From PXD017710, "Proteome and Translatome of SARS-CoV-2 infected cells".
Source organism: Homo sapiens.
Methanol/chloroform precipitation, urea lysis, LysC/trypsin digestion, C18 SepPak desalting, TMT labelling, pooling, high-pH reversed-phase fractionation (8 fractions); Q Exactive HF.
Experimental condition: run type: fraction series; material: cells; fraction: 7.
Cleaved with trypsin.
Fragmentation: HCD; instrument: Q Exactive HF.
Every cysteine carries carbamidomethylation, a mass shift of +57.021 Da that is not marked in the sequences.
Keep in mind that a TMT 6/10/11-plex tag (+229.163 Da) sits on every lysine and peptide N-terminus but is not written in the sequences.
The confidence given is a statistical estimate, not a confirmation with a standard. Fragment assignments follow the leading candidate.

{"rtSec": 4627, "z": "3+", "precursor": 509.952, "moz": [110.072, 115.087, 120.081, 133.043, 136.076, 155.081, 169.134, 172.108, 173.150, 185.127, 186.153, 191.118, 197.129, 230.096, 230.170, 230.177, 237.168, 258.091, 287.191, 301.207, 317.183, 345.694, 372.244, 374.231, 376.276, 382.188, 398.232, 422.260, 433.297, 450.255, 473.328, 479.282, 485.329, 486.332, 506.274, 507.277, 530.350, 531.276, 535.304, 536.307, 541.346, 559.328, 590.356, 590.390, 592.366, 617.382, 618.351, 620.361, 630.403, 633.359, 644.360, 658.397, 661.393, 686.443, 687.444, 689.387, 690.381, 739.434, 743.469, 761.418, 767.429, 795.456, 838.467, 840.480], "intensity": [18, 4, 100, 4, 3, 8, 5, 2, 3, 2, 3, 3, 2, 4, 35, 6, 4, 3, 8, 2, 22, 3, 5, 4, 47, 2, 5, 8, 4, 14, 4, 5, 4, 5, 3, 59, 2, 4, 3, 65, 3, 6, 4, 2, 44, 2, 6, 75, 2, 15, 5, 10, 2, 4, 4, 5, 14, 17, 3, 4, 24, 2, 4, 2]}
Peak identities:
ion	m/z
y1 +K	376.276
y2 +C	536.307
y3 +P	633.359
y3^2+	317.183
y4 +G	690.381
y4^2+	345.694
y5 +A	761.418
b1 +G	287.191
b2 +Y	450.255
b3 +G	507.277
b4 +L	620.361
b5 +F	767.429
b6 +A	838.467
a2	422.260
a3	479.282
a4	592.366
a5	739.434
GP internal	155.081
PC-28 internal	230.096
PC internal	258.091
F immonium	120.081
C(cam) immonium	133.043
Y immonium	136.076
tag ion	230.170
Putative peptide: GYGLFAGPCK (confidence 99%)
Formula: C65[13C]8H112N14[15N]2O17S | Calculated monoisotopic mass: 1526.8321 Da | Share of listed intensity explained: 78% | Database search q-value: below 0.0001